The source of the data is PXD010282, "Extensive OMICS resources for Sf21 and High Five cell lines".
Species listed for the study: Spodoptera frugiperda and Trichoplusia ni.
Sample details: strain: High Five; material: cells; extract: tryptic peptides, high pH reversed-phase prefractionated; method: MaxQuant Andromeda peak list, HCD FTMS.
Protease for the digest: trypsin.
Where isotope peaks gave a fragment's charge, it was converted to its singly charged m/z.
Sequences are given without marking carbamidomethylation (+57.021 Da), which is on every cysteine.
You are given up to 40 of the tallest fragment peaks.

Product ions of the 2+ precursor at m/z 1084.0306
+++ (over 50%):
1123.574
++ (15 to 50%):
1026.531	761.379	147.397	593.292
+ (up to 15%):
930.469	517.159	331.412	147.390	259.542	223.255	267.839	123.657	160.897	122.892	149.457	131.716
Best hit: ILEEGAGSSAEPPPAPAPDSFK - tentative
Precursor neutral mass: 2166.047 Da
Interpreted peaks: [(593.29, "y5"), (761.38, "y7"), (1026.53, "y10"), (1123.57, "y11")]